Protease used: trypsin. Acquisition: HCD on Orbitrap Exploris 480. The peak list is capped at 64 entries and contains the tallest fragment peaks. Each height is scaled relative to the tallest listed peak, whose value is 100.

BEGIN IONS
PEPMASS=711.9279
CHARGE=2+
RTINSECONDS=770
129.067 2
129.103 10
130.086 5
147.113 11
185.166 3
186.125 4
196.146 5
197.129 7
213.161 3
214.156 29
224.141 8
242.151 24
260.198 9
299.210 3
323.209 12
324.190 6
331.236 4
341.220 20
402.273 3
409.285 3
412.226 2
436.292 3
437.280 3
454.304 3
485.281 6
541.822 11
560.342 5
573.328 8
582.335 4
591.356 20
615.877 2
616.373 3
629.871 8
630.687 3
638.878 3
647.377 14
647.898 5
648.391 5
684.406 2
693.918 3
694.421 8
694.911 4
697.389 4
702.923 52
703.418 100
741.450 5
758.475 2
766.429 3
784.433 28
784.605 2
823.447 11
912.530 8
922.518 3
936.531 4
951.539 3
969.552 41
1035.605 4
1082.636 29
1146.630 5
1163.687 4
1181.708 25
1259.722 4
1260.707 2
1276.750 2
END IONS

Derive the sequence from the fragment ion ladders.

The precursor ion at m/z 711.9279 carries charge 2+, so its neutral mass is 1421.841 Da.

The y ions, taken from the C-terminus, build up from water plus a proton (19.018):
y1 147.113: +128.095 = K
y2 260.198: +113.085 = L/I
y3 331.236: +71.038 = A
y4 402.273: +71.037 = A
y6 560.342: +158.069 = a gap, perhaps A + S, or G + T
y7 647.377: +87.035 = S
y8 784.433: +137.056 = H
y9 912.530: +128.097 = K
y10 969.552: +57.022 = G
y11 1082.636: +113.084 = L/I
y12 1181.708: +99.072 = V
Final y -> MH+: 241.14 = a gap, perhaps L/I + Q

b series from the N-terminal end, starting value H+ (1.007):
b2 242.151: +241.144 = a gap, perhaps L/I + Q
b3 341.220: +99.069 = V
b4 454.304: +113.084 = L/I
b 1276.750: +822.446 = a stretch that the mass alone does not identify
MH+ - H2O - last b ion: 128.09 = K

Partial sequence: {241.144}VLGKHS{158.069}AALK. L = Leu or Ile.

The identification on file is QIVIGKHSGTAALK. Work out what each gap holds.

241.144: QI, 241.143 by calculation
158.069: GT, 158.069 by calculation
Peptide mass: 1421.835 Da (calculated).

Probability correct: 99%
Matched peaks: precursor-NH3^2 703.418 | precursor-H2O^2 702.923 | y10 969.552 | y11 1082.636 | a2 214.156 | y8 784.433 | y12 1181.708 | b2 242.151 | y12^2 591.356 | b3 341.220 | y7 647.377 | b3-H2O 323.209 | y1 147.113 | y11^2 541.822 | y1-H2O 129.103 | y2 260.198 | b12-H2O^2 573.328 | y9 912.530 | b13-H2O^2 629.871 | b2-H2O 224.141 | y10^2 485.281 | y7^2 324.190 | y6 560.342 | b12-NH3 1146.630 | y13^2 647.898 | y1-NH3 130.086 | y12-H2O 1163.687 | internal GK 186.125 | b13-NH3 1259.722 | b12^2 582.335 | y3 331.236 | b13^2 638.878 | y8-H2O 766.429 | y4 402.273 | b4-H2O 436.292 | b4 454.304 | internal IGK 299.210 | internal IV 213.161 | internal IV-CO 185.166 | b4-NH3 437.280 | y10-H2O 951.539 | b13 1276.750 | b7-H2O 758.475